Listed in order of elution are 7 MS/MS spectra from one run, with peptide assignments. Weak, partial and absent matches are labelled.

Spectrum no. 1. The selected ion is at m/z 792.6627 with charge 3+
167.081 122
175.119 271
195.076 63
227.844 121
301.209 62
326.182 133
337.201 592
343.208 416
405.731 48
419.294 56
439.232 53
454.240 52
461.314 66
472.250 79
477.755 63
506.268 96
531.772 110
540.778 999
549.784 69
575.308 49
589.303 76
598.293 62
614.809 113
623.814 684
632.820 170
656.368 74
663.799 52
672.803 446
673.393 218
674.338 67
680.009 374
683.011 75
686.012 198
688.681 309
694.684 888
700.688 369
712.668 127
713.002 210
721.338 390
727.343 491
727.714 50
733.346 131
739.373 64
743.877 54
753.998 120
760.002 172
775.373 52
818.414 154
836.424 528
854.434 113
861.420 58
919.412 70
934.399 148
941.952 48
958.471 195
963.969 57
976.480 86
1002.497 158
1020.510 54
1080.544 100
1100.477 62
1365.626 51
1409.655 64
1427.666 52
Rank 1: (+304.21)-RPDHSGGS(+79.97)PS(+79.97)PPTS(+79.97)EPAR
Reliability: 80%
Next best: (+304.21)-RPDHSGGS(+79.97)PS(+79.97)PPT(+79.97)SEPAR (confidence 20%)
From protein: Smad nuclear-interacting protein 1 (SNIP1, Q8TAD8)
Peaks accounted for (best match): 175.119 is y1; 326.182 is y3-NH3; 337.201 is b3²⁺; 343.208 is y3; 405.731 is b4²⁺; 454.240 is y4-H2O; 461.314 is b1; 472.250 is y4; 477.755 is b6²⁺; 506.268 is b7²⁺; 540.778 is b8-H3PO4²⁺; 589.303 is b9-H3PO4²⁺; 656.368 is b3-NH3; 672.803 is b10-H3PO4²⁺; 673.393 is b3; 739.373 is y7-H3PO4; 760.002 is prec-H3PO4³⁺; 836.424 is y8-H3PO4; 934.399 is y8; 1080.544 is b8-H3PO4; 1100.477 is y10-H3PO4

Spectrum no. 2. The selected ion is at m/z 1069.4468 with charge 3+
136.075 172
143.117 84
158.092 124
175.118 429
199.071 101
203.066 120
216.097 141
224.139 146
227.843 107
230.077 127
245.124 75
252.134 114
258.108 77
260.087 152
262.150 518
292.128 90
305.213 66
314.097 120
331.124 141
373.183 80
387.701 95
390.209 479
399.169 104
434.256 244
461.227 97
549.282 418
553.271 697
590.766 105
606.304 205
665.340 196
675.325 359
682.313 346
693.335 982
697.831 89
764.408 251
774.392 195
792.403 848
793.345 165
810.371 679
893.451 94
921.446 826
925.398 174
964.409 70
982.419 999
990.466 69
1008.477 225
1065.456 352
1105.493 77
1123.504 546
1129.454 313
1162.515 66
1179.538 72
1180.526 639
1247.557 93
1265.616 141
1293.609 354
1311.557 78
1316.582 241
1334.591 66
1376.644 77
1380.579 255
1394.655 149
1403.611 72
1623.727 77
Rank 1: (+304.21)-EN(+0.98)GSVESDGLTNDS(+79.97)SSLM(+15.99)GDQEYQSR
Reliability: 90%
PTMs: a TMTpro tag on the N-terminus, deamidation on N2, phosphorylation on S14 and oxidation on M18 | Error: -0.5 ppm | Backbone bonds with an ion: 21 of 25 | From protein: Sal-like protein 4 (SALL4, Q9UJQ4)
Peaks accounted for: 136.075 is imm(Y); 158.092 is y1-NH3; 175.118 is y1; 203.066 is SD internal; 216.097 is TN internal; 230.077 is ND internal; 245.124 is y2-NH3; 258.108 is QE internal; 260.087 is N(+0.98)GS internal; 262.150 is y2; 292.128 is YQ internal; 305.213 is cleaved tag; 331.124 is TND internal; 373.183 is y3-NH3; 390.209 is y3; 434.256 is b1; 549.282 is b2; 553.271 is y4; 606.304 is b3; 665.340 is a4; 675.325 is b4-H2O; 682.313 is y5; 693.335 is b4; 764.408 is a5; 774.392 is b5-H2O; 792.403 is b5; 793.345 is y6-NH3; 810.371 is y6; 893.451 is a6; 921.446 is b6; 925.398 is y7; 964.409 is y8-H2O; 982.419 is y8; 990.466 is b7-H2O; 1008.477 is b7; 1065.456 is y9-CH4SO; 1105.493 is b8-H2O; 1123.504 is b8; 1129.454 is y9; 1162.515 is b9-H2O; 1180.526 is b9; 1265.616 is a10; 1293.609 is b10; 1311.557 is y11-H2O; 1376.644 is b11-H2O; 1394.655 is b11; 1623.727 is b13

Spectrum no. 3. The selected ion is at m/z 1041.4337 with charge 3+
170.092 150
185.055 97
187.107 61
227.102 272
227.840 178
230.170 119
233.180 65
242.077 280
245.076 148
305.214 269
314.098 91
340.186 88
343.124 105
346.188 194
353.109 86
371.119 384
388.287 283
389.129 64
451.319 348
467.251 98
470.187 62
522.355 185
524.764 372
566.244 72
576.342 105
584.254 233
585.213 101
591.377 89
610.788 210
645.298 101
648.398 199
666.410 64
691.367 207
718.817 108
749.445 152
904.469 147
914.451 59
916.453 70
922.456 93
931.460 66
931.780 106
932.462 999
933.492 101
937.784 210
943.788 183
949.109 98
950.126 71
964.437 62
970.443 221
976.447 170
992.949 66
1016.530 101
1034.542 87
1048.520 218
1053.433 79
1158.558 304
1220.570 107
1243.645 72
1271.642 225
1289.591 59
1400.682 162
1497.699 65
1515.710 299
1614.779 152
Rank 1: (+304.21)-RDDIEDGDS(+79.97)M(+15.99)ISSATS(+79.97)DTGS(+79.97)AK(+304.21)
Reliability: 20%
Next best: (+304.21)-RDDIEDGDS(+79.97)M(+15.99)ISS(+79.97)ATSDTGS(+79.97)AK(+304.21) (confidence 15%); (+304.21)-RDDIEDGDS(+79.97)M(+15.99)IS(+79.97)SATSDTGS(+79.97)AK(+304.21) (confidence 10%); (+304.21)-RDDIEDGDS(+79.97)M(+15.99)ISSAT(+79.97)SDTGS(+79.97)AK(+304.21) (confidence 10%)
Peaks accounted for (best match): 305.214 is cleaved tag; 346.188 is b3²⁺; 451.319 is y1; 467.251 is b5²⁺; 522.355 is y2; 524.764 is b6²⁺; 576.342 is b2; 591.377 is y3-H3PO4; 610.788 is b8²⁺; 645.298 is b9-H3PO4²⁺; 648.398 is y4-H3PO4; 691.367 is b3; 718.817 is b10-H3PO4²⁺; 749.445 is y5-H3PO4; 933.492 is b5; 1048.520 is b6; 1220.570 is b8; 1289.591 is b9-H3PO4

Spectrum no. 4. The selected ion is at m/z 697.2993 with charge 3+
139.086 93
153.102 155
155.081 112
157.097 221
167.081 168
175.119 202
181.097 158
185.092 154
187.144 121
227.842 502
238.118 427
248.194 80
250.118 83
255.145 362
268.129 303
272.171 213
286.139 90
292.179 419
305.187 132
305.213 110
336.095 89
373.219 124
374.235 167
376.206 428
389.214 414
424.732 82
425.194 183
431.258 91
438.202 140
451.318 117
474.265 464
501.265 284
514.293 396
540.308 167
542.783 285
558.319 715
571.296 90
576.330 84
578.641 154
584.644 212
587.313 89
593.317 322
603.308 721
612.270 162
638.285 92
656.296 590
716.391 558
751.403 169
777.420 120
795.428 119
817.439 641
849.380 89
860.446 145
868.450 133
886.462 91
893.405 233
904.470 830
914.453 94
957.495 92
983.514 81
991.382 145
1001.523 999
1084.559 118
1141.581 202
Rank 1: (+304.21)-S(+79.97)TT(+79.97)PGT(+79.97)PSTIETTPR
Reliability: 50%
Next best: (+304.21)-S(+79.97)T(+79.97)TPGT(+79.97)PSTIETTPR (confidence 30%); (+304.21)-ST(+79.97)T(+79.97)PGT(+79.97)PSTIETTPR (confidence 15%)
From protein: Protein CBFA2T1 (RUNX1T1, Q06455)
Peaks accounted for (best match): 155.081 is PG internal; 157.097 is PS-CO internal; 167.081 is PS-H2O internal; 175.119 is y1; 185.092 is PS internal; 255.145 is y2-NH3; 268.129 is PST-H2O internal; 272.171 is y2; 286.139 is PST internal; 305.213 is cleaved tag; 336.095 is T(+79.97)PG internal; 373.219 is y3; 474.265 is y4; 501.265 is y9²⁺; 542.783 is y10-H3PO4²⁺; 571.296 is y11-H3PO4²⁺; 603.308 is y5; 656.296 is b3-H3PO4; 716.391 is y6; 817.439 is y7; 886.462 is y8-H2O; 904.470 is y8; 983.514 is y9-H2O; 991.382 is b6-H3PO4; 1001.523 is y9; 1084.559 is y10-H3PO4; 1141.581 is y11-H3PO4

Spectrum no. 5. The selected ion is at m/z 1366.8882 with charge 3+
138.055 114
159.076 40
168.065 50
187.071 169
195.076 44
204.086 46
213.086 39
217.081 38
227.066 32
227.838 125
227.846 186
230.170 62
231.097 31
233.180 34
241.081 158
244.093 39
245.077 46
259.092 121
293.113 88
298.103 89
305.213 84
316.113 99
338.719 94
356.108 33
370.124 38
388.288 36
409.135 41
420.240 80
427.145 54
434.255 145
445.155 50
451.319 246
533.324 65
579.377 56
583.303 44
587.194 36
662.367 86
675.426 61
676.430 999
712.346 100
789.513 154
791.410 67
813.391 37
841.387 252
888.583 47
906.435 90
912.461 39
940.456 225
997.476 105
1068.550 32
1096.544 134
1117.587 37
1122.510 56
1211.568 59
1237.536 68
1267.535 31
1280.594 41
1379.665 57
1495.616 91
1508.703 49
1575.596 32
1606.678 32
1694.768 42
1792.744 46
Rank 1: (+304.21)-EVEEDSEDEEM(+15.99)SEDEEDDS(+79.97)S(+79.97)GEEVVIPQK(+304.21) picked at isotope +1
Reliability: 30%
Next best: (+304.21)-EVEEDSEDEEM(+15.99)S(+79.97)EDEEDDS(+79.97)SGEEVVIPQK(+304.21) picked at isotope +1 (confidence 30%); (+304.21)-EVEEDSEDEEM(+15.99)S(+79.97)EDEEDDSS(+79.97)GEEVVIPQK(+304.21) picked at isotope +1 (confidence 25%)
From protein: Nucleolin (NCL, P19338)
Peaks accounted for (best match): 298.103 is GEE-H2O internal; 305.213 is cleaved tag; 316.113 is GEE internal; 338.719 is y3²⁺; 434.255 is b1; 451.319 is y1; 533.324 is b2; 579.377 is y2; 662.367 is b3; 676.430 is y3; 789.513 is y4; 791.410 is b4; 888.583 is y5; 906.435 is b5; 1122.510 is b7; 1237.536 is b8; 1495.616 is b10

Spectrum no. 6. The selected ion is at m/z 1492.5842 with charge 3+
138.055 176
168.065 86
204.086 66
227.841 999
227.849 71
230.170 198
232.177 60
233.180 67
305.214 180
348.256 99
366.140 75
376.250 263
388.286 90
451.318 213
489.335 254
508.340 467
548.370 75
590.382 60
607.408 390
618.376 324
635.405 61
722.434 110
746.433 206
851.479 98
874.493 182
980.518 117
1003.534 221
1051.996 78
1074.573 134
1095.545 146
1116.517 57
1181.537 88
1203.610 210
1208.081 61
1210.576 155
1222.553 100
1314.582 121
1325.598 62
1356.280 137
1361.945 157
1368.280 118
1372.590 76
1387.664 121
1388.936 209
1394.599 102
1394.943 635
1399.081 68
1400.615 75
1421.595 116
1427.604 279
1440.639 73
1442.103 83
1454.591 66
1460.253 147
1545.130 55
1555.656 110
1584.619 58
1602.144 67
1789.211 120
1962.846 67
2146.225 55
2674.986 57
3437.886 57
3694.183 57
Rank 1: (+304.21)-ALEQQEAES(+79.97)DS(+79.97)S(+79.97)DT(+79.97)EEK(+304.21)DDDDDDEEDVGK(+304.21)
Reliability: 95%
PTMs: a TMTpro tag on the N-terminus, phosphorylation on S9, phosphorylation on S11, phosphorylation on S12, phosphorylation on T14, a TMTpro tag on K17 and a TMTpro tag on K29 | Error: -1.4 ppm | Backbone bonds with an ion: 20 of 28 | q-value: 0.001 | From protein: Protein MAK16 homolog (MAK16, Q9BXY0)
Peaks accounted for: 305.214 is cleaved tag; 348.256 is a1; 376.250 is b1; 451.318 is y1; 489.335 is b2; 508.340 is y2; 590.382 is a3; 607.408 is y3; 618.376 is b3; 722.434 is y4; 746.433 is b4; 851.479 is y5; 874.493 is b5; 980.518 is y6; 1003.534 is b6; 1051.996 is y13²⁺; 1074.573 is b7; 1095.545 is y7; 1116.517 is y14²⁺; 1203.610 is b8; 1210.576 is y8; 1222.553 is y16-H3PO4²⁺; 1325.598 is y9; 1387.664 is b10-H3PO4; 1555.656 is y11

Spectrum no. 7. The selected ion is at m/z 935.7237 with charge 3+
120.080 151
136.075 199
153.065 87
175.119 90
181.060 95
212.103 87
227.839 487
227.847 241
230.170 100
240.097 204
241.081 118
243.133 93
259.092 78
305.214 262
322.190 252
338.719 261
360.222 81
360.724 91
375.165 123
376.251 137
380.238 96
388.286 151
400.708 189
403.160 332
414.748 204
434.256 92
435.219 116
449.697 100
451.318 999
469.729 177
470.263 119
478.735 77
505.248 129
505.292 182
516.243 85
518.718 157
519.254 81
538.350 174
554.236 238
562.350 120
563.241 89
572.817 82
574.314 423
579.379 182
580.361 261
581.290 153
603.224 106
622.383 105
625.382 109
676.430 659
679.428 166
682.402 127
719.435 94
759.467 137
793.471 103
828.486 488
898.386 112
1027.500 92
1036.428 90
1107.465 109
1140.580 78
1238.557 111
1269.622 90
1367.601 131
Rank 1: (+304.21)-AES(+79.97)PES(+79.97)SAIESTQS(+79.97)T(+79.97)PQK(+304.21)
Reliability: 25%
Next best: (+304.21)-AES(+79.97)PESS(+79.97)AIESTQS(+79.97)T(+79.97)PQK(+304.21) (confidence 20%); (+304.21)-AES(+79.97)PES(+79.97)SAIES(+79.97)TQST(+79.97)PQK(+304.21) (confidence 15%); (+304.21)-AES(+79.97)PES(+79.97)SAIEST(+79.97)QST(+79.97)PQK(+304.21) (confidence 15%)
Peaks accounted for (best match): 305.214 is cleaved tag; 338.719 is y3²⁺; 376.251 is b1; 380.238 is y4-H3PO4²⁺; 451.318 is y1; 505.292 is b2; 562.350 is y2-NH3; 574.314 is b3-H3PO4; 579.379 is y2; 676.430 is y3; 759.467 is y4-H3PO4; 898.386 is b5; 1238.557 is b9-H3PO4; 1367.601 is b10-H3PO4

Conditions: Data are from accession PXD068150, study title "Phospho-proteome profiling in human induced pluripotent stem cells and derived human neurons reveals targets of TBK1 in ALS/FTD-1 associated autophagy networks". Sample species: Homo sapiens. Cell pellets lysed in guanidine HCl, reduced, alkylated, LysC/trypsin digested, TMTpro 18-plex labelled and pooled; TiO2 phosphopeptide enrichment with flow-through kept; high-pH reversed-phase fractionation; Orbitrap LC-MS/MS with HCD MS2. Experimental condition: method: TMTpro 18-plex, Orbitrap HCD MS2. Protein digestion was performed with trypsin. Which fragmentation method? HCD.